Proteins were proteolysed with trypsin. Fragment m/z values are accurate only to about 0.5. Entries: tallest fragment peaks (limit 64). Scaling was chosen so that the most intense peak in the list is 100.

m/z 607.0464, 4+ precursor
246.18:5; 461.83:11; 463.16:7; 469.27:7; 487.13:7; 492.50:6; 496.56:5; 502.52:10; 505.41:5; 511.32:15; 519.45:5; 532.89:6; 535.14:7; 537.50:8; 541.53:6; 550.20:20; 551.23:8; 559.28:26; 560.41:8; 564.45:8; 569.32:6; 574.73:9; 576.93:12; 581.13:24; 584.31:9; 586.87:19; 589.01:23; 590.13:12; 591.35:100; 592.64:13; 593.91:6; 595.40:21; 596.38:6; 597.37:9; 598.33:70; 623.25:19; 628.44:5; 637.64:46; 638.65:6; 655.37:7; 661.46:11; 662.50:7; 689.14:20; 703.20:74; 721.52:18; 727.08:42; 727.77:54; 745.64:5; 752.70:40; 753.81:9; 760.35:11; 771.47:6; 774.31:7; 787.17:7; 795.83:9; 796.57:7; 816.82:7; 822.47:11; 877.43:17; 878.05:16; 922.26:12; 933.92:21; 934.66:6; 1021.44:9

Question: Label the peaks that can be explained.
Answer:
246.18: y2 +VK
559.28: y5 +PSE
537.50: y9^2+
581.13: y10^2+ +S
637.64: y11^2+ +L
703.20: y12^2+ +M
752.70: y13^2+ +V
816.82: y14^2+ +E
463.16: b4
591.35: b5 +K
922.26: b8 +DSE
461.83: b8^2+
1021.44: b9 +V
511.32: b9^2+
576.93: b10^2+ +M
795.83: b14^2+
877.43: b15^2+ +Y
933.92: b16^2+ +L
727.08: y19^3+ or b13^2+
760.35: y20^3+ or b20^3+
560.41: y5 iso1

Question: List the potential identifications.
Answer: M(ox)VDTKDSEVMLSTHYLPSEVK
Confidence: very high, 99%
Could also be: -

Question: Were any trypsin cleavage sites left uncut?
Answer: Cleavage was missed after K5, for a total of 1.

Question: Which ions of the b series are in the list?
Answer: b4, b5, b8, b9, b10, b14, b15 and b16.